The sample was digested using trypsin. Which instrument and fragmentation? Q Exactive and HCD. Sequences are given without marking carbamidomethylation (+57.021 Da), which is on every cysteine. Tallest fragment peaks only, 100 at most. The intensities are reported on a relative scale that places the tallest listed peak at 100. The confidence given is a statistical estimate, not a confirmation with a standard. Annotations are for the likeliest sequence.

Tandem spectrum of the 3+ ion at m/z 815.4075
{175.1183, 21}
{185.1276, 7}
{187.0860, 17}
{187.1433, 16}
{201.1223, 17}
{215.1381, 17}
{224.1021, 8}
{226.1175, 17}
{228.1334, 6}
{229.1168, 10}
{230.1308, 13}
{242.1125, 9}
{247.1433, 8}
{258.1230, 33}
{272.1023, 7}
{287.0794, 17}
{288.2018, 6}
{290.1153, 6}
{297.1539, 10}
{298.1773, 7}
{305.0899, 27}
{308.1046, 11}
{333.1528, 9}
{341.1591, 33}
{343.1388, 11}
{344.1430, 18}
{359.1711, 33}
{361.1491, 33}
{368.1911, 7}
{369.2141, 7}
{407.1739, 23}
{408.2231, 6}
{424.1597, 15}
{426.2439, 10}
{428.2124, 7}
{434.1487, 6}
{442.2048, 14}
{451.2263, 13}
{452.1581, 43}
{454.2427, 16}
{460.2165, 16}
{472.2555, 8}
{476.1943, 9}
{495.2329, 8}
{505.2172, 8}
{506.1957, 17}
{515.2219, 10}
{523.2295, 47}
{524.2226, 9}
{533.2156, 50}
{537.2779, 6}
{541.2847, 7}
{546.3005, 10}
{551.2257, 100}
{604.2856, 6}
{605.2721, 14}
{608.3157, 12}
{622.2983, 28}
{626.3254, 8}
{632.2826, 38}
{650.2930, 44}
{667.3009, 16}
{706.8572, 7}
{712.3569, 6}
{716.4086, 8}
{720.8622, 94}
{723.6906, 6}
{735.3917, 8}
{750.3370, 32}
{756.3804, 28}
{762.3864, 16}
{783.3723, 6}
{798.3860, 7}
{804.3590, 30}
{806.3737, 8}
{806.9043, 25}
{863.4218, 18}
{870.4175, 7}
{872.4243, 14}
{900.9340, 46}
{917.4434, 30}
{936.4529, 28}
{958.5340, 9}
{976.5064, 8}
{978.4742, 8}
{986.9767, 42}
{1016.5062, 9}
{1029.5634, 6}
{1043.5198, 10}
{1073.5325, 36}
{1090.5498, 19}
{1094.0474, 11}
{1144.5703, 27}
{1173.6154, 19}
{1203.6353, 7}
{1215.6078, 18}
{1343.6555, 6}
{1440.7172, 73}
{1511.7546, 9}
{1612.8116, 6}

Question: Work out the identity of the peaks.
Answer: 175.12 y1, 187.14 internal TI-CO, 215.14 internal TI, 226.12 y3²⁺, 228.13 internal AGV, 230.13 a2, 258.12 b2, 290.12 internal GMT, 297.15 internal APQ, 341.16 b3-H2O, 359.17 b3, 368.19 internal APQA, 451.23 y3, 454.24 b4-H2O, 472.26 b4, 626.33 b6-H2O, 667.30 y5, 720.86 y13²⁺, 756.38 y14²⁺, 798.39 y15-NH3²⁺, 804.36 y6, 806.90 y15²⁺, 863.42 y16-H2O²⁺, 872.42 y16²⁺, 900.93 y17²⁺, 917.44 y7, 936.45 y18²⁺, 986.98 y19²⁺, 1016.51 y8, 1043.52 y20²⁺, 1073.53 y9, 1094.05 y21²⁺, 1144.57 y10, 1215.61 y11, 1343.66 y12, 1440.72 y13, 1511.75 y14, 1612.81 y15

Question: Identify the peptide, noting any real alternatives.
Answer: AWTITAGMTAPQAAGVIHTDFER, probability 0.99

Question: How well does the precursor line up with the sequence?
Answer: Computed m/z 815.4058, giving +2.1 ppm error.

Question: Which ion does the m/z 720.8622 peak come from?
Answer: For m/z 720.8622, the assignment is y13²⁺: the last 13 residues (PQAAGVIHTDFER), charge 2+.

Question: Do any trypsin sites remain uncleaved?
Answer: Zero missed sites.

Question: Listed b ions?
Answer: b2, b3 and b4.